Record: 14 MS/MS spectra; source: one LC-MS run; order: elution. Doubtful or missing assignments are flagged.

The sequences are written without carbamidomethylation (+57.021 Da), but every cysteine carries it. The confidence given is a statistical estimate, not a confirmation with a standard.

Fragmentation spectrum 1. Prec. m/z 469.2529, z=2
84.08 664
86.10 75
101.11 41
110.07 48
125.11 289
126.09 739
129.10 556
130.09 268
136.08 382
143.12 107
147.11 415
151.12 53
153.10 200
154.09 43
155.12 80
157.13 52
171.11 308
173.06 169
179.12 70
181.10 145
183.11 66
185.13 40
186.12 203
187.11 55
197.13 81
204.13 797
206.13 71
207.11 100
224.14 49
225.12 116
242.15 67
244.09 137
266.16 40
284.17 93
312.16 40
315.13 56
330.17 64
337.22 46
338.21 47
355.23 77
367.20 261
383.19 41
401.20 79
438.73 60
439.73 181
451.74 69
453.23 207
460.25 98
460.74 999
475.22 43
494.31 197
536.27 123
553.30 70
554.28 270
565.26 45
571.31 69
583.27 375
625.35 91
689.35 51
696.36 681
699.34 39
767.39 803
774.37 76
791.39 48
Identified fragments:
460.74,p-NH3(2+)
767.39,y7
204.13,y2
696.36,y6
84.08,immonium K-NH3
129.10,y1-H2O
147.11,y1
136.08,immonium Y
583.27,y5
171.11,b1
554.28,b5-NH3
130.09,y1-NH3
367.20,y3
453.23,b4-NH3
186.12,y2-H2O
225.12,b2-NH3
143.12,a1
460.25,p-H2O(2+)
401.20,internal AIDT
355.23,b3
774.37,b7-NH3
86.10,immonium L/I
553.30,b5-H2O
571.31,b5
242.15,b2
330.17,internal IDT
187.11,y2-NH3
157.13,internal AI-CO
224.14,b2-H2O
791.39,b7
338.21,b3-NH3
337.22,b3-H2O
565.26,y5-H2O
101.11,immonium K
185.13,internal AI
312.16,internal IDT-H2O
Call: [Acetyl]-KAIDTYGK
Posterior probability: 0.90
Error: -0.4 ppm; Observed mass: 936.491 Da

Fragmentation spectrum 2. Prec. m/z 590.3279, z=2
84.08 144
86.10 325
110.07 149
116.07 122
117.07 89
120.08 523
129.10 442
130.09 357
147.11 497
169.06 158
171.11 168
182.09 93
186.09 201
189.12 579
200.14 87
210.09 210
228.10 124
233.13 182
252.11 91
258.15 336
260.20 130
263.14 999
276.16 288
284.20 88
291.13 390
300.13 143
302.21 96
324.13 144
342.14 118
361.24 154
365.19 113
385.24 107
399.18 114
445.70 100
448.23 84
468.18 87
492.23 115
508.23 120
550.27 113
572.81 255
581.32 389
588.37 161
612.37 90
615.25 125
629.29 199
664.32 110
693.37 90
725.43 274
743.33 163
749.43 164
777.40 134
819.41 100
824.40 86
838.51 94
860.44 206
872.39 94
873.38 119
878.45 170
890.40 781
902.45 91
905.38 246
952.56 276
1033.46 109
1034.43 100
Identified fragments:
147.11,y1
129.10,y1-H2O
581.32,p-H2O(2+)
130.09,y1-NH3
86.10,immonium L/I
952.56,y8
725.43,y6
210.09,b2-H2O
588.37,y5
361.24,y3
110.07,immonium H
84.08,immonium K-NH3
324.13,b3-H2O
260.20,y2
228.10,b2
342.14,b3
365.19,internal NLH
819.41,b7
838.51,y7
902.45,b8-H2O
Call: [Acetyl]-GQNLHNITIK
Posterior probability: 0.85
Error: +0.4 ppm; Observed mass: 1178.641 Da

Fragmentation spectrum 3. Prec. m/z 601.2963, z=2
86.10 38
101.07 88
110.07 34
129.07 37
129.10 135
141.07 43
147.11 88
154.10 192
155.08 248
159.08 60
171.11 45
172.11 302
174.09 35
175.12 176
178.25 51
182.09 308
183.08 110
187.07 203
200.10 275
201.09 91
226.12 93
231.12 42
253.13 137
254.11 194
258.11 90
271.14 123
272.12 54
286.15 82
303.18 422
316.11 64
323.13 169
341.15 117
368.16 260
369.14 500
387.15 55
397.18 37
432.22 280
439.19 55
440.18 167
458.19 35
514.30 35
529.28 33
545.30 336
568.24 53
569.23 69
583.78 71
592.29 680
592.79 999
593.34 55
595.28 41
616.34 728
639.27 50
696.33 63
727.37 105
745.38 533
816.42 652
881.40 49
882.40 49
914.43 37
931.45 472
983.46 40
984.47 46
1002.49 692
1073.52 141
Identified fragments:
616.34,y5
1002.49,y9
592.29,p-H2O(2+)
816.42,y7
745.38,y6
369.14,b4-NH3
931.45,y8
303.18,y2
545.30,y4
182.09,b2-H2O
172.11,a2
432.22,y3
200.10,b2
368.16,b4-H2O
187.07,internal AD
254.11,b3-NH3
175.12,y1
440.18,b5-NH3
1073.52,y10
253.13,b3-H2O
271.14,b3
183.08,b2-NH3
727.37,y6-H2O
201.09,internal AE
258.11,internal Q[Deamidated]Q
101.07,a1
286.15,y2-NH3
569.23,b6-NH3
316.11,internal DAE
159.08,internal AD-CO
387.15,internal ADAE
439.19,b5-H2O
272.12,internal AEA
568.24,b6-H2O
639.27,b7-H2O
882.40,b9-H2O iso1
881.40,b9-H2O
984.47,y9-H2O
86.10,immonium L/I
Call: QAADAEALQ[Deamidated]QR
Posterior probability: 0.99
Error: +3.8 ppm; Observed mass: 1200.578 Da

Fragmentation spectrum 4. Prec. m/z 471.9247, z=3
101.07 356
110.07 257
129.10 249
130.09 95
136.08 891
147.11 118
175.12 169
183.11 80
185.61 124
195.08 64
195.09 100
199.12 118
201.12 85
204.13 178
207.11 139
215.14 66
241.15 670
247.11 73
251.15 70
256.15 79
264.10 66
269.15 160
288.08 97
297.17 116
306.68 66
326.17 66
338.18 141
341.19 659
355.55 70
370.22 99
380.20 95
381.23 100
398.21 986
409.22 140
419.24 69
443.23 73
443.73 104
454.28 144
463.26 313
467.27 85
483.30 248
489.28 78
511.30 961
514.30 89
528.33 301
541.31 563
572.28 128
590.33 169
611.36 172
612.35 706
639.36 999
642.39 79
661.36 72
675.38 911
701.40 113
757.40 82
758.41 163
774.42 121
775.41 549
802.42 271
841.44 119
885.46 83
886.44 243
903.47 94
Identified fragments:
639.36,b5
398.21,b3
511.30,b4
136.08,immonium Y
612.35,y6
341.19,y3
541.31,y5
775.41,y7
101.07,immonium Q
802.42,b6
110.07,immonium H
129.10,y1-H2O
483.30,a4
886.44,y8-NH3
204.13,y2
611.36,a5
454.28,y4
338.18,internal SLH
409.22,internal ASLH
774.42,a6
147.11,y1
297.17,b2
443.73,y8-NH3(2+)
195.09,internal HG
370.22,a3
130.09,y1-NH3
380.20,b3-H2O
903.47,y8
201.12,internal SL
885.46,y8-H2O
757.40,y7-H2O
183.11,internal SL-H2O
256.15,b4(2+)
443.23,y8-H2O(2+)
251.15,internal LH
306.68,y6(2+)
215.14,internal TL
Call: [Delta:H(2)C(2)]-RNTLQYASLHGK
Posterior probability: 0.85
Error: -0.1 ppm; Observed mass: 1412.752 Da

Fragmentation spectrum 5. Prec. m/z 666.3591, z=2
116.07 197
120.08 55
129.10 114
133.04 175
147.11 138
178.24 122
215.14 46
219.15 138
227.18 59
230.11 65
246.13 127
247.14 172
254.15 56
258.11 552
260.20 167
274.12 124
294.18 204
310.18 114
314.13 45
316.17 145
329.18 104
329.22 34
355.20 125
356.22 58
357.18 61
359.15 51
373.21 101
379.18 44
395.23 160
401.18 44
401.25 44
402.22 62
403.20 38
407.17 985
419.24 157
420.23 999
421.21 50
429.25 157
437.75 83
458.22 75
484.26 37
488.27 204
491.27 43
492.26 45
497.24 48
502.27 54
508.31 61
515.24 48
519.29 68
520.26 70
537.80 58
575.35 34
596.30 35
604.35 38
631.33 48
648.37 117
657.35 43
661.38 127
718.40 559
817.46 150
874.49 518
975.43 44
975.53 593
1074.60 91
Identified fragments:
975.53,y10
718.40,y7
258.11,b3
874.49,y9
488.27,y10(2+)
419.24,y3
817.46,y8
661.38,y6
329.18,a4
1074.60,y11
437.75,y9(2+)
458.22,b5
230.11,a3
402.22,y3-NH3
357.18,b4
537.80,y11(2+)
120.08,immonium F
515.24,b6
497.24,b6-H2O
657.35,p-H2O(2+)
604.35,y5
596.30,b7-H2O
Call: GGE[Methyl]VTGVGGGKPFR
Posterior probability: 0.85
Error: +3.2 ppm; Observed mass: 1330.704 Da

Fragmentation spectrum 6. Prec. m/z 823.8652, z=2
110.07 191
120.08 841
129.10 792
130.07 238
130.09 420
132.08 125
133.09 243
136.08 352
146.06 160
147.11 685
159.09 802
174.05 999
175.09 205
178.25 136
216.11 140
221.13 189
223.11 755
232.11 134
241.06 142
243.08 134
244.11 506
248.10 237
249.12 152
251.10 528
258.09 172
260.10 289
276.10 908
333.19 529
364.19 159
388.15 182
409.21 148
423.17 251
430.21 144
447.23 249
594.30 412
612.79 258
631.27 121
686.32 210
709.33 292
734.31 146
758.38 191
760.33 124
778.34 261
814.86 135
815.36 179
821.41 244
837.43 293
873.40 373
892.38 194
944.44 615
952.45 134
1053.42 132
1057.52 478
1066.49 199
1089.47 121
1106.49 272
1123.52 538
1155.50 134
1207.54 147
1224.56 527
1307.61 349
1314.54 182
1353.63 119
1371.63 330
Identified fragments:
276.10,b2
120.08,immonium F
159.09,immonium W
129.10,y1-H2O
147.11,y1
1123.52,y9
333.19,y2
1224.56,y10
130.09,y1-NH3
594.30,y4
1371.63,y11
837.43,y6
709.33,y5
1106.49,y9-NH3
612.79,y10(2+)
423.17,b3
447.23,y3
248.10,a2
686.32,y11(2+)
1066.49,y8
221.13,internal FT-CO
388.15,internal TGND
1314.54,b11
815.36,p-NH3(2+)
258.09,b2-H2O
249.12,internal FT
1207.54,y10-NH3
430.21,y3-NH3
814.86,p-H2O(2+)
952.45,y7
1053.42,b9
1353.63,y11-H2O
Call: GW[Dioxidation]FTGNDKDFNWK
Posterior probability: 0.90
Error: -0.2 ppm; Observed mass: 1645.716 Da

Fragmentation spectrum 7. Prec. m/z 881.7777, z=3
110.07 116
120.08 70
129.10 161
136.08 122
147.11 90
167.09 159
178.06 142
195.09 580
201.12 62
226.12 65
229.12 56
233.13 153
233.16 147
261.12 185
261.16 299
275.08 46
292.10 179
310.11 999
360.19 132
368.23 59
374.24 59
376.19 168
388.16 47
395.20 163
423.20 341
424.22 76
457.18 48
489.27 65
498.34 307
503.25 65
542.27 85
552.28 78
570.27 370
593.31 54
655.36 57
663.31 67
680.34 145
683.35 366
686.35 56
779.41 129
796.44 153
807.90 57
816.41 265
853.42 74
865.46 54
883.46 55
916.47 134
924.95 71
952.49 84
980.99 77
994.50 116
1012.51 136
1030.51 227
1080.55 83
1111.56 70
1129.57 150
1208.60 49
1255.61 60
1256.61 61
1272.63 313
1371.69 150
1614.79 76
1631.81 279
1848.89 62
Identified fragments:
310.11,b3
195.09,b2
570.27,b5
683.35,b6
423.20,b4
1272.63,b11
261.16,y2
1631.81,y13
816.41,y13(2+)
1030.51,y8
261.12,internal PY
292.10,b3-H2O
376.19,internal DIF
395.20,a4
129.10,y1-H2O
167.09,a2
796.44,b7
233.13,internal PY-CO
1371.69,b12
1129.57,y9
680.34,y5
1012.51,b9
916.47,y7
360.19,internal PYV
779.41,y6
136.08,immonium Y
110.07,immonium H
994.50,b9-H2O
147.11,y1
542.27,a5
552.28,y4
980.99,y16(2+)
424.22,y3
1614.79,y13-NH3
120.08,immonium F
663.31,y5-NH3
503.25,internal PYVE[Methyl]
489.27,internal DIFI
201.12,internal LS
1256.61,y10-NH3 iso1
1255.61,y10-NH3
374.24,internal IFI
807.90,y13-NH3(2+)
655.36,a6
686.35,b12(2+)
229.12,internal DI
883.46,b8
865.46,b8-H2O
Call: GHDIFILSEPYVE[Methyl]VNHVQQYNK
Posterior probability: 0.90
Error: -0.6 ppm; Observed mass: 2642.311 Da

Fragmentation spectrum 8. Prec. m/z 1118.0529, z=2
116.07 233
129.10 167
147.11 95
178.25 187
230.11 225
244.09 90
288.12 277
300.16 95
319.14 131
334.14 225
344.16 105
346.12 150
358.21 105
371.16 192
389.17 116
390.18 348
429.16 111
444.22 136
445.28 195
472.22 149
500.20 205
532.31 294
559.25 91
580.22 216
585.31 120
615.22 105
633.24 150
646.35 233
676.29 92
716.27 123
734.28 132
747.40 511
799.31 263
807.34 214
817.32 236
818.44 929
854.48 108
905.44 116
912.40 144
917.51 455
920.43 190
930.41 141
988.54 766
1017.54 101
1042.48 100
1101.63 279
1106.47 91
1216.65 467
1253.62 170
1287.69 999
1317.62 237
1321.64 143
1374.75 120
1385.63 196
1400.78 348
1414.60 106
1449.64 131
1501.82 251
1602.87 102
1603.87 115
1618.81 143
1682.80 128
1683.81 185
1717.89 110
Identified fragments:
1287.69,y13
818.44,y8
988.54,y10
747.40,y7
1216.65,y12
917.51,y9
1400.78,y14
532.31,y5
1101.63,y11
288.12,b3
1501.82,y15
817.32,b8-H2O
646.35,y6
500.20,b5-H2O
445.28,y4
371.16,b4-H2O
129.10,y1-H2O
633.24,b6
346.12,internal TED
930.41,b9-H2O
734.28,b7
716.27,b7-H2O
389.17,b4
1603.87,y16 iso1
1717.89,y17
615.22,b6-H2O
1602.87,y16
300.16,internal IAD
147.11,y1
Call: SGE[Methyl]TEDTTIADIAVATNSGQIK
Posterior probability: 0.85
Error: -0.1 ppm; Observed mass: 2234.091 Da

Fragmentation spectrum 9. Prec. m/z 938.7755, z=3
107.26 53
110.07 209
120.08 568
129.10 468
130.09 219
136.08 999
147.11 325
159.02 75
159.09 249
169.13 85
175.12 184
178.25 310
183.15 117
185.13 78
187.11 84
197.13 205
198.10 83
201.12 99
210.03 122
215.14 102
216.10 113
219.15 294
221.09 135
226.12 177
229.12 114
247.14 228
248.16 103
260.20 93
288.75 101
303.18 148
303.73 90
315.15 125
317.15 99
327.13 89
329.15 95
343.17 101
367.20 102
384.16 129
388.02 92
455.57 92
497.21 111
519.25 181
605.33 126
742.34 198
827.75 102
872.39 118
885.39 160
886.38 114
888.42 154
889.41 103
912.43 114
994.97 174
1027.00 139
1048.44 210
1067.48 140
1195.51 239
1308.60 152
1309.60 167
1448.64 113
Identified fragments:
136.08,immonium Y
120.08,immonium F
219.15,a2
1195.51,y9
247.14,b2
1048.44,y8
110.07,immonium H
175.12,y1
519.25,y4
1309.60,y10 iso1
885.39,y7
1308.60,y10
303.18,y2
343.17,b3-H2O
317.15,internal NTT
329.15,internal DVN
Call: FVNTTEADVDVNTVLFYHNDSEQR with an M+1 precursor
Posterior probability: 0.90
Observed mass: 2813.305 Da (M+1 peak)

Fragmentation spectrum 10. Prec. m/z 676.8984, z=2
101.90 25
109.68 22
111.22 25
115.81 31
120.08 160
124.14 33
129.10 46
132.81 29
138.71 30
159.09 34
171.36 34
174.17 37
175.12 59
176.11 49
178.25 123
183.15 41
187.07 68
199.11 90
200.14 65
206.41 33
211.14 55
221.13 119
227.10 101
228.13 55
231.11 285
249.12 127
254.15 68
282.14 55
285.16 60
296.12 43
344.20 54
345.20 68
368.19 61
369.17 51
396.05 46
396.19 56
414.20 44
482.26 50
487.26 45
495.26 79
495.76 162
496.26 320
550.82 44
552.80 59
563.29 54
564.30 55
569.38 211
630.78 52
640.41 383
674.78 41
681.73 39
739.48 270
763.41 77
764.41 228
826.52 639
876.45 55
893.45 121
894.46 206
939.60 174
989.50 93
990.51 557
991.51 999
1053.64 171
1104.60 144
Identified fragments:
826.52,y8
640.41,y6
739.48,y7
569.38,y5
939.60,y9
1053.64,y10
187.07,b2
285.16,internal GIN
175.12,y1
396.19,b4-H2O
282.14,b3-H2O
414.20,b4
Call: EGINLSVAPLALR
Posterior probability: 0.99
Error: -0.1 ppm; Observed mass: 1351.782 Da

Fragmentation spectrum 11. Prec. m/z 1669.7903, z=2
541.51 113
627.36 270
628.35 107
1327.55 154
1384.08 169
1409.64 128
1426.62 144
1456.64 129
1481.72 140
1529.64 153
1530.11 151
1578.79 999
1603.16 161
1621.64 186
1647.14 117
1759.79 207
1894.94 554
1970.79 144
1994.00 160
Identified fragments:
1578.79,y14
1894.94,y17
627.36,y5
1759.79,b16
1994.00,y18
1327.55,b12-NH3
1426.62,b13-NH3
Call: DNEGNDVINMLEVNTTPGM[Oxidation]TTTSFIPQQVR with an M+1 precursor
Posterior probability: 0.50
Alternatives: DNEGNDVINMLEVNTTP[Oxidation]GMTTTSFIPQQVR with an M+1 precursor, 0.10
Observed mass: 3337.566 Da (M+1 peak)

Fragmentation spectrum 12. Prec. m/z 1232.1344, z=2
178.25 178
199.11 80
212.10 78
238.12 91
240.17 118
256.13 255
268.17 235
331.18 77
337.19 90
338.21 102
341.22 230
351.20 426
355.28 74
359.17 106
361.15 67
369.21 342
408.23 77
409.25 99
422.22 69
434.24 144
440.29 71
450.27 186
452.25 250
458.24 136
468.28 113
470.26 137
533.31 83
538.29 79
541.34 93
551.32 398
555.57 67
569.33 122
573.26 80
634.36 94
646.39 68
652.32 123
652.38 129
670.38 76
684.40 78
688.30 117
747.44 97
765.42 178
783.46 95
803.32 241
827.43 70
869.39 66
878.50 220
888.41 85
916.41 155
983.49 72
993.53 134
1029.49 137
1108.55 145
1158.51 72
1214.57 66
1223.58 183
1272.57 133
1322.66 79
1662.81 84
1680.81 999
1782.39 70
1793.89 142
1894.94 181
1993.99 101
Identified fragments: -
Call: no reliable match
Observed mass: 2462.254 Da

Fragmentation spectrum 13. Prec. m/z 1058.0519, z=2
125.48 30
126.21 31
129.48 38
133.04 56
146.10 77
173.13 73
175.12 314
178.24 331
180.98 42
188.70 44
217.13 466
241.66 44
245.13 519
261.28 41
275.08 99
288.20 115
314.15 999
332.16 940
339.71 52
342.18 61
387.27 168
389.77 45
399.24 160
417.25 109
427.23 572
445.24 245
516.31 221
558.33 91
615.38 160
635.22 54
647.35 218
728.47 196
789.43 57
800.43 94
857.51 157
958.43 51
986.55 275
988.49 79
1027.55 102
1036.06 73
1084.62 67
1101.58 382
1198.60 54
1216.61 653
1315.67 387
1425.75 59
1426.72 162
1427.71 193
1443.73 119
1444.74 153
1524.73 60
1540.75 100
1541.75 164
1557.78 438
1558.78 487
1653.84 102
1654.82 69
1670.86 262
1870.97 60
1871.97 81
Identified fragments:
314.15,b3-H2O
332.16,b3
1216.61,y10
427.23,b4-H2O
245.13,b2
1558.78,y13 iso1
217.13,a2
1557.78,y13
1315.67,y11
1101.58,y9
175.12,y1
986.55,y8
1670.86,y14
445.24,b4
516.31,y4
728.47,y6
1427.71,y12-NH3 iso1
387.27,y3
1541.75,y13-NH3 iso1
1426.72,y12-NH3
615.38,y5
857.51,y7
1444.74,y12 iso1
1443.73,y12
288.20,y2
417.25,a4
1653.84,y14-NH3
1540.75,y13-NH3
800.43,b7
558.33,b5
1871.97,y16 iso1
342.18,internal NQV
1870.97,y16
1198.60,y10-H2O
Call: [Delta:H(2)C(2)]-AFSILNQVDDEELVEVIR
Posterior probability: 0.85
Error: -0.1 ppm; Observed mass: 2114.089 Da

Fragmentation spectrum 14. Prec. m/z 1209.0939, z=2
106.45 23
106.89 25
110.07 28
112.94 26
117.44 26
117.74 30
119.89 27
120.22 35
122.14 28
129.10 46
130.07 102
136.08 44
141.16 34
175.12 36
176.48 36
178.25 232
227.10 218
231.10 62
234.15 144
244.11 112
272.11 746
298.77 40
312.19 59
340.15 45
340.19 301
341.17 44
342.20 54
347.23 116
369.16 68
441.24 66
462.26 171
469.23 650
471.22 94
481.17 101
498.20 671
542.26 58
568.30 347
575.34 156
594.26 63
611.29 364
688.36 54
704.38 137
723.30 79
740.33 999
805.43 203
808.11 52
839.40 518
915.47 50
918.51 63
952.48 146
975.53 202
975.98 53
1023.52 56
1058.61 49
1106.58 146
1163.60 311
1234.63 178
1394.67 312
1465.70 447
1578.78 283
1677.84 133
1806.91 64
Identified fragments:
740.33,b6
272.11,b2
498.20,b4
469.23,internal PELE
839.40,b7
1465.70,y14
611.29,b5
568.30,internal PELEV
1394.67,y13
1163.60,y11
340.19,internal PEL
1578.78,y15
227.10,internal PE
805.43,y7
975.53,y9
1234.63,y12
462.26,y4
575.34,y5
952.48,b8
1106.58,y10
234.15,y2
704.38,y6
347.23,y3
244.11,a2
130.07,a1
481.17,b4-NH3
723.30,b6-NH3
369.16,b3
1806.91,y17
594.26,b5-NH3
918.51,y8
231.10,internal TE
1023.52,b9
342.20,internal LEV
129.10,y1-H2O
341.17,a3
Call: [Delta:H(2)C(2)]-MNPELEVLACAGMGLTELDLSK
Posterior probability: 0.90
Error: +1.8 ppm; Observed mass: 2416.173 Da

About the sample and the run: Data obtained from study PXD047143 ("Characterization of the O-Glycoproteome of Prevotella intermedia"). The sample was obtained from Prevotella intermedia ATCC 25611 = DSM 20706. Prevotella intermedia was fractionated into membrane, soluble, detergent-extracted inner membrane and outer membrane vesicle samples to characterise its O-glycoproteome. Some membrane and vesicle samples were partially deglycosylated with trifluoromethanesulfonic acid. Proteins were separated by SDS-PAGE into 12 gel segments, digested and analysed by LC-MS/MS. Sample details: strain: ATCC 25611. Digestion was done with trypsin. Mass spectrometer used: Orbitrap Fusion Lumos.